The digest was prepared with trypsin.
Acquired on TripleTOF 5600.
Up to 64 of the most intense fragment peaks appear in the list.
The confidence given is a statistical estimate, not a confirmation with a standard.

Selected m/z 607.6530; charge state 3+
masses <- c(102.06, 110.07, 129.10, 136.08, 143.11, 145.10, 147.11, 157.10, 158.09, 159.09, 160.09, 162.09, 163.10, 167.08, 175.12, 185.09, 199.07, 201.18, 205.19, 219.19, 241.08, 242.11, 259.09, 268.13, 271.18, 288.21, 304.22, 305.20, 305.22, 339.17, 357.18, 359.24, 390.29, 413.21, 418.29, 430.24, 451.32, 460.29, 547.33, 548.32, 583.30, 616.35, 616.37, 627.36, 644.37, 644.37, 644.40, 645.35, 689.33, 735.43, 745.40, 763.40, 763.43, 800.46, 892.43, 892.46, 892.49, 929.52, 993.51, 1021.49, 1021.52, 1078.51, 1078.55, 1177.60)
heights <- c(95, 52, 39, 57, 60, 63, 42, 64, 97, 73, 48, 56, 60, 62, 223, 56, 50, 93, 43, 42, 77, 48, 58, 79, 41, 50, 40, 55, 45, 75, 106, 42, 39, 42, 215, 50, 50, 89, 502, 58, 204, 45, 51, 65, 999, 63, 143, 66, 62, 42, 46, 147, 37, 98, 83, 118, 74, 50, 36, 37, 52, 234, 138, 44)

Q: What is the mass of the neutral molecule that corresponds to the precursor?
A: 1819.937 Da. Working: subtract the proton mass 1.00728 from the m/z, then multiply by 3.

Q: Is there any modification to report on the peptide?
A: Yes, it has an iTRAQ 8-plex tag on the N-terminus.

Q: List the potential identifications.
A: [+304.2054]-LESEEEGVPSTAIR
Confidence: very strong

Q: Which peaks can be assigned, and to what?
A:
175.12	y1
288.21	y2
357.18	PSTA internal
359.24	y3
418.29	b1
460.29	y4
547.33	b2
616.37	b3-H2O
627.36	y6-NH3
644.37	y6
745.40	b4-H2O
763.43	b4
800.46	y8
892.46	b5
929.52	y9
993.51	a6
1021.49	b6
1078.51	b7
1177.60	b8

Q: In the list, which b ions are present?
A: b1, b2, b4, b5, b6, b7 and b8.

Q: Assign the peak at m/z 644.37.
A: The ion at m/z 644.37 is y6, corresponding to the last 6 residues (PSTAIR), charge 1+.

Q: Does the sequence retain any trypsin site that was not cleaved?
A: The peptide contains none.